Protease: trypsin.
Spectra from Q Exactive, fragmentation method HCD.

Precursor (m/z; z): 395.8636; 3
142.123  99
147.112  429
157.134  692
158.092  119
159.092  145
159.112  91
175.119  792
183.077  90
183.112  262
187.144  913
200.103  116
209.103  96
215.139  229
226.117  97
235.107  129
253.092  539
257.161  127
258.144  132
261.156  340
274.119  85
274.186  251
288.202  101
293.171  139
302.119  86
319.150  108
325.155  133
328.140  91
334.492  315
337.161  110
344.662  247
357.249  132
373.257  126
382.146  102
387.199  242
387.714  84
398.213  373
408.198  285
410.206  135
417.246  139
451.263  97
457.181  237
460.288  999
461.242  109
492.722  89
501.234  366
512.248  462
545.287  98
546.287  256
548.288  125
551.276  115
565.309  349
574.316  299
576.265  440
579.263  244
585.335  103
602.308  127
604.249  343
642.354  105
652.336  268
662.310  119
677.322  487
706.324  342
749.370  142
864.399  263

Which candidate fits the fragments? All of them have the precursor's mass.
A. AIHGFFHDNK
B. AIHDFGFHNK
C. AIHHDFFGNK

B, which is AIHDFGFHNK.

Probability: 99%
Ion assignments:
- 157.13: a2
- 147.11: y1
- 398.21: y3
- 501.23: y8^2+
- 261.16: y2
- 334.49: y8^3+
- 864.40: y7
- 749.37: y6
- 602.31: y5
- 545.29: y4
- 492.72: y8-NH3^2+